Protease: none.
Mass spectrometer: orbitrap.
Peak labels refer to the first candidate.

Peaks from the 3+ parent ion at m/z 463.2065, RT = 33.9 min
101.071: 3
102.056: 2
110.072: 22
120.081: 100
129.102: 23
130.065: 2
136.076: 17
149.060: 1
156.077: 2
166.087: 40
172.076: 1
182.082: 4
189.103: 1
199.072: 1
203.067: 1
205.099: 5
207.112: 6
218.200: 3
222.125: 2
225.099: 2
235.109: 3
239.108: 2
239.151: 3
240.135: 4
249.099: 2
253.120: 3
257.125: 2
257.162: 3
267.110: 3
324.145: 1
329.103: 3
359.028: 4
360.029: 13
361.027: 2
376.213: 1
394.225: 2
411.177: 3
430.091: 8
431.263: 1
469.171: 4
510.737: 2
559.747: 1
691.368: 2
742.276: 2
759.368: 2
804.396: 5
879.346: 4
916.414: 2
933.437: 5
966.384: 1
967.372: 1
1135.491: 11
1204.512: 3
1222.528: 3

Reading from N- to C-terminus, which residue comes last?
Phenylalanine, i.e. F.

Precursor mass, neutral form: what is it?
The m/z less the proton mass (1.00728), all multiplied by 3, is 1386.598 Da.

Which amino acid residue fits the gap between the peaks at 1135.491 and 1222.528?
The separation is 87.037, consistent with serine (S) at residue mass 87.032.

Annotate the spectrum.
y1 +F 166.087
y2 +S 253.120
b2 +KQ 257.162
b3 +H 394.225
b6 +SWH 804.396
b7 +E 933.437
b8^2+ +S 510.737
b9 +D 1135.491
b10 +S 1222.528
y2-18 235.109
b2-18 239.151
b2-17 240.135
b3-18 376.213
b3-17^2+ 189.103
b7-17 916.414
b10-18 1204.512
internal SD 203.067
internal HS 225.099
internal HE-18 249.099
internal HE 267.110
internal WH 324.145
internal HSW 411.177
internal HESD 469.171
Q immonium 101.071
E immonium 102.056
H immonium 110.072
F immonium 120.081

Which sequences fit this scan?
KQHSWHESDSF (0.99)

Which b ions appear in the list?
b2, b3, b6, b7, b8, b9 and b10.

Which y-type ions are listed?
y1 and y2.

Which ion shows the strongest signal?
The peak at m/z 120.081 is F immonium: the immonium ion of phenylalanine.